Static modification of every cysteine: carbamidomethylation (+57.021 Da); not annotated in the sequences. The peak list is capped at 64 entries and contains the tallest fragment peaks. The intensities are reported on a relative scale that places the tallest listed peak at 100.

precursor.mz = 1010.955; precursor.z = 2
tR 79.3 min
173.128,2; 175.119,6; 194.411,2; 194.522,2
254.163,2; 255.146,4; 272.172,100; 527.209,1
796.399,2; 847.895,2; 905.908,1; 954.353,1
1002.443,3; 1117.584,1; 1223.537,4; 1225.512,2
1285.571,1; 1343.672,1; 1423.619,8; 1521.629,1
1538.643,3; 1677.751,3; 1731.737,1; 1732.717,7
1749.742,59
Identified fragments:
- y1, 175.12
- y2, 272.17
- y9, 1225.51
- y13++, 847.90
- b5, 527.21
- b7, 796.40
- b14, 1749.74
- y2-H2O, 254.16
- y2-NH3, 255.15
- y13-NH3, 1677.75
- b14-H2O, 1731.74
- b14-NH3, 1732.72
- precursor-NH3++, 1002.44
Top hit: NPDAEIRPWCYTMDPR
Match confidence: high, 90%
Competing matches: none found
Formula: C87H129N25O27S2
Share of listed intensity explained: 88%
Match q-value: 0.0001

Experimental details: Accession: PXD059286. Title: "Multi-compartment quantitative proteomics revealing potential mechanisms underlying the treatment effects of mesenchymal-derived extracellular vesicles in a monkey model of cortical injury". The sample under study is from Macaca mulatta. Experimental condition: material: depleted plasma; health: cortical injury of primary motor cortex; time: 14 days after injury (before second infusion). Enzymatic digestion was performed using trypsin. Peptides were fragmented with HCD and the spectra were recorded on Orbitrap Fusion Lumos.